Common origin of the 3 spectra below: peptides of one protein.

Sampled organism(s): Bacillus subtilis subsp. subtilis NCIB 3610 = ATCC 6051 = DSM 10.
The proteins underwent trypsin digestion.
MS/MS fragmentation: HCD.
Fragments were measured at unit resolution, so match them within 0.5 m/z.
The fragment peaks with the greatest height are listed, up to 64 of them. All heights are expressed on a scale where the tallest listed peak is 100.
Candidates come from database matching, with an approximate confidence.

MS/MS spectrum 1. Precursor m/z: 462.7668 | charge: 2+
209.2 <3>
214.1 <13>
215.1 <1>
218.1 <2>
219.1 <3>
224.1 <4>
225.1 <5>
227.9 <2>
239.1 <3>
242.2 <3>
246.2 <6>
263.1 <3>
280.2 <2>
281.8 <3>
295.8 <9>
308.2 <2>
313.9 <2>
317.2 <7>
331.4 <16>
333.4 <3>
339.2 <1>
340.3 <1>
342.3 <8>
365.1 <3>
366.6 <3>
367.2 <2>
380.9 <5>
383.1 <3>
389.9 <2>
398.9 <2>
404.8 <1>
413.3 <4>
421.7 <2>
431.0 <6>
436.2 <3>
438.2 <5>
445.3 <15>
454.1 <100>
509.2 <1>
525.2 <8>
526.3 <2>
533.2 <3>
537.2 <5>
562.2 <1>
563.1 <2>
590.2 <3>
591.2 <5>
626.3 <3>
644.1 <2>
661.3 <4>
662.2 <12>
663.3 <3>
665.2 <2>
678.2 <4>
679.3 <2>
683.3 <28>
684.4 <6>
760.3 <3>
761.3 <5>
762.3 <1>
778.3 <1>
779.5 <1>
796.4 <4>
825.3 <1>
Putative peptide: QLGTAHAVK [99%]
What each peak is:
209.2 <3> (unassigned)
214.1 <13> (a2)
215.1 <1> (unassigned)
218.1 <2> (unassigned)
219.1 <3> (unassigned)
224.1 <4> (b2-18)
225.1 <5> (b2-17)
227.9 <2> (unassigned)
239.1 <3> (unassigned)
242.2 <3> (b2)
246.2 <6> (y2)
263.1 <3> (unassigned)
280.2 <2> (unassigned)
281.8 <3> (unassigned)
295.8 <9> (b6-18(2+))
308.2 <2> (unassigned)
313.9 <2> (unassigned)
317.2 <7> (y3)
331.4 <16> (unassigned)
333.4 <3> (unassigned)
339.2 <1> (unassigned)
340.3 <1> (unassigned)
342.3 <8> (y7(2+))
365.1 <3> (unassigned)
366.6 <3> (unassigned)
367.2 <2> (unassigned)
380.9 <5> (unassigned)
383.1 <3> (b4-17)
389.9 <2> (unassigned)
398.9 <2> (unassigned)
404.8 <1> (unassigned)
413.3 <4> (unassigned)
421.7 <2> (unassigned)
431.0 <6> (unassigned)
436.2 <3> (unassigned)
438.2 <5> (unassigned)
445.3 <15> (unassigned)
454.1 <100> (unassigned)
509.2 <1> (unassigned)
525.2 <8> (y5)
526.3 <2> (y5 isotope)
533.2 <3> (unassigned)
537.2 <5> (unassigned)
562.2 <1> (unassigned)
563.1 <2> (unassigned)
590.2 <3> (b6-18)
591.2 <5> (b6-17)
626.3 <3> (y6)
644.1 <2> (unassigned)
661.3 <4> (b7-18)
662.2 <12> (b7-17)
663.3 <3> (b7-17 isotope)
665.2 <2> (unassigned)
678.2 <4> (unassigned)
679.3 <2> (unassigned)
683.3 <28> (y7)
684.4 <6> (y7 isotope)
760.3 <3> (b8-18)
761.3 <5> (b8-17)
762.3 <1> (b8-17 isotope)
778.3 <1> (unassigned)
779.5 <1> (unassigned)
796.4 <4> (y8)
825.3 <1> (unassigned)

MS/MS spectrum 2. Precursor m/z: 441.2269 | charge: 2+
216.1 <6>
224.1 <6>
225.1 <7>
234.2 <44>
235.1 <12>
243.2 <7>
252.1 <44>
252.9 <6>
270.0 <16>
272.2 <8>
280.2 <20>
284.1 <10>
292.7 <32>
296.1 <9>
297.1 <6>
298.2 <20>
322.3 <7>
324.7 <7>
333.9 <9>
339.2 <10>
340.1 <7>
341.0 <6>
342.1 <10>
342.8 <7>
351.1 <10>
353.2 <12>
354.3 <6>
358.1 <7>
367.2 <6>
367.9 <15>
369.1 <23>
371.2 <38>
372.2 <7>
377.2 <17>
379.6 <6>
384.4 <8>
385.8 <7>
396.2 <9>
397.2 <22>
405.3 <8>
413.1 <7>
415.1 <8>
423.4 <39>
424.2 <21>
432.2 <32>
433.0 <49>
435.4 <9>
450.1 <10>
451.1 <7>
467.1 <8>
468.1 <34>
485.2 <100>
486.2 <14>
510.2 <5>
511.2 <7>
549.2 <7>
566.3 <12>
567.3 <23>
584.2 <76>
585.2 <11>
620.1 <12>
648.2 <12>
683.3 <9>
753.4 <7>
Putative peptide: (pyro)-QSVVNHSK [99%]
What each peak is:
216.1 <6> (y2-18)
224.1 <6> (unassigned)
225.1 <7> (unassigned)
234.2 <44> (y2)
235.1 <12> (unassigned)
243.2 <7> (unassigned)
252.1 <44> (unassigned)
252.9 <6> (unassigned)
270.0 <16> (a3)
272.2 <8> (unassigned)
280.2 <20> (b3-18)
284.1 <10> (unassigned)
292.7 <32> (y5(2+))
296.1 <9> (unassigned)
297.1 <6> (unassigned)
298.2 <20> (b3)
322.3 <7> (unassigned)
324.7 <7> (unassigned)
333.9 <9> (unassigned)
339.2 <10> (unassigned)
340.1 <7> (unassigned)
341.0 <6> (unassigned)
342.1 <10> (y6(2+))
342.8 <7> (unassigned)
351.1 <10> (unassigned)
353.2 <12> (y3-18)
354.3 <6> (unassigned)
358.1 <7> (unassigned)
367.2 <6> (unassigned)
367.9 <15> (unassigned)
369.1 <23> (unassigned)
371.2 <38> (y3)
372.2 <7> (y3 isotope)
377.2 <17> (unassigned)
379.6 <6> (unassigned)
384.4 <8> (unassigned)
385.8 <7> (unassigned)
396.2 <9> (unassigned)
397.2 <22> (b4)
405.3 <8> (unassigned)
413.1 <7> (unassigned)
415.1 <8> (unassigned)
423.4 <39> (unassigned)
424.2 <21> (unassigned)
432.2 <32> (p-18(2+))
433.0 <49> (p-17(2+))
435.4 <9> (unassigned)
450.1 <10> (unassigned)
451.1 <7> (unassigned)
467.1 <8> (y4-18)
468.1 <34> (unassigned)
485.2 <100> (y4)
486.2 <14> (y4 isotope)
510.2 <5> (unassigned)
511.2 <7> (b5)
549.2 <7> (unassigned)
566.3 <12> (y5-18)
567.3 <23> (y5-17)
584.2 <76> (y5)
585.2 <11> (y5 isotope)
620.1 <12> (unassigned)
648.2 <12> (b6)
683.3 <9> (y6)
753.4 <7> (y7-17)

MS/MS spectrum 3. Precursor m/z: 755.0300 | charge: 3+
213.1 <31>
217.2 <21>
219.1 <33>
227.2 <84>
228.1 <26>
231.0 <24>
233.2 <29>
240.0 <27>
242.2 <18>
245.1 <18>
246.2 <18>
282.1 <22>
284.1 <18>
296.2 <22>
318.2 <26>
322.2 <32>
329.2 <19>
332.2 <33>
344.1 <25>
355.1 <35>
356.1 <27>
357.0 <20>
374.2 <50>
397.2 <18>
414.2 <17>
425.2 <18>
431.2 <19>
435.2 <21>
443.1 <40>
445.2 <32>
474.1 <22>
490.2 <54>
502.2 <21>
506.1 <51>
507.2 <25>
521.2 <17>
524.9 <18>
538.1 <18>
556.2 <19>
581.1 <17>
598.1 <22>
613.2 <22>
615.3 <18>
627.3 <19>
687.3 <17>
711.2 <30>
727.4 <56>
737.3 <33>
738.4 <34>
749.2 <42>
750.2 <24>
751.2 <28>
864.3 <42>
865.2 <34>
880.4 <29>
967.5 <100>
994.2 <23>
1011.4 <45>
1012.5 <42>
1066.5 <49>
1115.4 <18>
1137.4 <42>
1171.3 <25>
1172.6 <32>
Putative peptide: LVTEINTGTYC(cam)FDNEALFR [99%]
What each peak is:
213.1 <31> (b2)
217.2 <21> (unassigned)
219.1 <33> (unassigned)
227.2 <84> (unassigned)
228.1 <26> (unassigned)
231.0 <24> (unassigned)
233.2 <29> (unassigned)
240.0 <27> (unassigned)
242.2 <18> (unassigned)
245.1 <18> (unassigned)
246.2 <18> (unassigned)
282.1 <22> (unassigned)
284.1 <18> (unassigned)
296.2 <22> (b3-18)
318.2 <26> (y5(2+))
322.2 <32> (y2)
329.2 <19> (unassigned)
332.2 <33> (unassigned)
344.1 <25> (unassigned)
355.1 <35> (unassigned)
356.1 <27> (unassigned)
357.0 <20> (unassigned)
374.2 <50> (unassigned)
397.2 <18> (unassigned)
414.2 <17> (unassigned)
425.2 <18> (b4-18)
431.2 <19> (unassigned)
435.2 <21> (y3)
443.1 <40> (b4)
445.2 <32> (unassigned)
474.1 <22> (unassigned)
490.2 <54> (unassigned)
502.2 <21> (unassigned)
506.1 <51> (y4)
507.2 <25> (unassigned)
521.2 <17> (unassigned)
524.9 <18> (unassigned)
538.1 <18> (unassigned)
556.2 <19> (b5)
581.1 <17> (unassigned)
598.1 <22> (unassigned)
613.2 <22> (unassigned)
615.3 <18> (unassigned)
627.3 <19> (b11(2+))
687.3 <17> (unassigned)
711.2 <30> (unassigned)
727.4 <56> (unassigned)
737.3 <33> (unassigned)
738.4 <34> (unassigned)
749.2 <42> (unassigned)
750.2 <24> (unassigned)
751.2 <28> (unassigned)
864.3 <42> (y7)
865.2 <34> (unassigned)
880.4 <29> (unassigned)
967.5 <100> (unassigned)
994.2 <23> (unassigned)
1011.4 <45> (y8)
1012.5 <42> (unassigned)
1066.5 <49> (unassigned)
1115.4 <18> (unassigned)
1137.4 <42> (unassigned)
1171.3 <25> (y9)
1172.6 <32> (unassigned)

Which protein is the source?
Bifunctional protein GlmU (glmU, P14192).

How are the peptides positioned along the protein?
QLGTAHAVK (76-84), LVTEINTGTYCFDNEALFR (165-183), QSVVNHSK (312-319).

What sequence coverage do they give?
Of 456 residues, they cover 36 (8%).